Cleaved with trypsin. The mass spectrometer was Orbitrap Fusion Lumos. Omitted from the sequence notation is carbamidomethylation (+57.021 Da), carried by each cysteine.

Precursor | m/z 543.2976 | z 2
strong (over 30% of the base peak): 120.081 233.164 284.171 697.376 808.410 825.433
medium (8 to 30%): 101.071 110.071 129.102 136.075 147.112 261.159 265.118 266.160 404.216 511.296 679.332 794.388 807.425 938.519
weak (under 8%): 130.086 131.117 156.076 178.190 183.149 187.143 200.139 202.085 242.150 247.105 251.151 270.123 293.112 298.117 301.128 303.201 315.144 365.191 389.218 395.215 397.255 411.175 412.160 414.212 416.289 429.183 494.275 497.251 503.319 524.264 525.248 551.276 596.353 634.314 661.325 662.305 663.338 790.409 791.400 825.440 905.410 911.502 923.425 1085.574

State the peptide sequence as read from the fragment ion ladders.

The neutral mass calculated from the precursor m/z 543.2976 and charge 2+ is 1084.581 Da.

Start at 19.018 (water plus a proton) and follow the y series from the C-terminus:
y1 147.112: +128.094 = K
y2 284.171: +137.059 = H
y3 397.255: +113.084 = L/I
y4 511.296: +114.041 = N
y5 697.376: +186.080 = W
y6 825.440: +128.064 = Q
y7 938.519: +113.079 = L/I
The gap from the last y ion to the whole peptide (MH+) is 147.07, which corresponds to F

b ladder as read from the N-terminus, with a proton (1.007) as the base:
b2 261.159: +260.152 = a gap consistent with F + L/I
b3 389.218: +128.059 = Q

Assigned peptide FIQWNIHK, theoretical mass 1084.582 Da. These steps cannot tell L from I.

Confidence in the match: 0.99
Peaks accounted for: 101.071 is imm(Q); 110.071 is imm(H); 120.081 is imm(F); 129.102 is y1-H2O; 130.086 is y1-NH3; 147.112 is y1; 233.164 is a2; 242.150 is int. IQ; 251.151 is int. IH; 261.159 is b2; 266.160 is y2-H2O; 284.171 is y2; 301.128 is int. WN; 315.144 is int. QW; 365.191 is int. NIH; 389.218 is b3; 397.255 is y3; 414.212 is int. WNI; 494.275 is y4-NH3; 511.296 is y4; 697.376 is y5; 808.410 is y6-NH3; 825.440 is y6; 938.519 is y7